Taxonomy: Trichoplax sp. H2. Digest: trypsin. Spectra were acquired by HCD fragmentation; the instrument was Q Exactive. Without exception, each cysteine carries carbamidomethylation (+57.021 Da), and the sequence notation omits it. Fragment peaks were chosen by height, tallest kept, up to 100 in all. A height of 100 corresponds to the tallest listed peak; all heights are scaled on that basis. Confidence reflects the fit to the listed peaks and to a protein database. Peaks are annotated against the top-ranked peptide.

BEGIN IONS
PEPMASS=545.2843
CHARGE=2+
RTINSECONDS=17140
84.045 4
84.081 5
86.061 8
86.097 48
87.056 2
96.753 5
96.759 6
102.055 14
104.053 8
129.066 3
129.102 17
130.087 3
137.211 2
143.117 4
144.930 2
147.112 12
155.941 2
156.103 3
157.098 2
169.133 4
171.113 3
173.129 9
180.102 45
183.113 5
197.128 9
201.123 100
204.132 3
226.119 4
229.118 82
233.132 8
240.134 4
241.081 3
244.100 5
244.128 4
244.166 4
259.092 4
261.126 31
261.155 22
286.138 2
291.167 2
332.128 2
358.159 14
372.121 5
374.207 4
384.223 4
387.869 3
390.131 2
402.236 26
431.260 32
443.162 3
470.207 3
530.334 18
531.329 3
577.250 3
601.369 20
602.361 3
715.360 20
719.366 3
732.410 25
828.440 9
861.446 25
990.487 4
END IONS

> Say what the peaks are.
84.045 imm E-H2O, 84.081 imm K-NH3, 86.097 imm L/I, 87.056 imm N, 102.055 imm E, 104.053 imm M, 129.102 y1-H2O, 130.087 y1-NH3, 143.117 internal AV-CO, 147.112 y1, 157.098 internal VG, 171.113 internal AV, 201.123 a2, 229.118 b2, 241.081 internal EE-H2O, 244.128 y2-NH3, 259.092 internal EE, 261.155 y2, 332.128 internal EMA, 358.159 b3, 372.121 internal EEM-H2O, 384.223 internal VGLN, 390.131 internal EEM, 431.260 y4, 530.334 y5, 601.369 y6, 732.410 y7, 861.446 y8, 990.487 y9

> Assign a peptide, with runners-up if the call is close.
VEEMAVGLNK
Assignment confidence: 0.99

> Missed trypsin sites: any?
Zero.